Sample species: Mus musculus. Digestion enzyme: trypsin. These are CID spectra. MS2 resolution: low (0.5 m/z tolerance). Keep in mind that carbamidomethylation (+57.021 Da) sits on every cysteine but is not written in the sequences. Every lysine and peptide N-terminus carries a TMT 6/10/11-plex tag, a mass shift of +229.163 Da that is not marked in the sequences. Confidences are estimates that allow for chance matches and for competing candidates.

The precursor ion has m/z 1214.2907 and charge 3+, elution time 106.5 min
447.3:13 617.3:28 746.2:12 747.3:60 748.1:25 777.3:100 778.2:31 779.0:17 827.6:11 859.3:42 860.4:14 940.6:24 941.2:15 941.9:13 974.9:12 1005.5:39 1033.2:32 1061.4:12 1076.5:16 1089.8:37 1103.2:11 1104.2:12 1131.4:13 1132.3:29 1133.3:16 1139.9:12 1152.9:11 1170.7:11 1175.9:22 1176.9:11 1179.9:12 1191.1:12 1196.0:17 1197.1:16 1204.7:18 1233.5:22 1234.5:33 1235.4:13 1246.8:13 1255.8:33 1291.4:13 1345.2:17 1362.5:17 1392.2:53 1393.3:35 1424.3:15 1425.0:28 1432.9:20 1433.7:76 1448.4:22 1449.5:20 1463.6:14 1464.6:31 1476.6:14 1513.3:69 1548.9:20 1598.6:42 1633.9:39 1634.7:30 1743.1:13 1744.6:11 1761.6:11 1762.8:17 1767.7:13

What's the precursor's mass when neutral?
3639.850 Da, i.e. (m/z − 1.00728) × 3.

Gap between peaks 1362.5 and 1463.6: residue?
The two peaks differ by 101.1; this matches threonine (T), residue mass 101.0.

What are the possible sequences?
ERFDPTQFQDCIIQGLTETGTDLEAVAK
ID confidence: very strong, 99%

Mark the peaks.
447.3 is y2 | 617.3 is y4 | 746.2 is y5 | 859.3 is y6 | 1233.5 is y10 | 1362.5 is y11 | 1463.6 is y12 | 1633.9 is y14 | 1761.6 is y15 | 1432.9 is y24++ | 777.3 is b4 | 747.3 is b10++ | 827.6 is b11++ | 940.6 is b13++ | 1033.2 is b15++ | 1089.8 is b16++ | 1139.9 is b17++ | 1204.7 is b18++ | 1448.4 is b23++ | 1476.6 is b10-NH3 | 1132.3 is y19++ or y9 | 778.2 is b4 isotope | 860.4 is y6 isotope

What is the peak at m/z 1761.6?
m/z 1761.6 is identified as y15, representing the last 15 residues (QGLTETGTDLEAVAK), charge 1+.

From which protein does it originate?
eIF5-mimic protein 2 (Bzw1, Q9CQC6), residues 25 to 52.

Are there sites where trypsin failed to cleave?
The enzyme failed to cut after R2, giving a count of 1.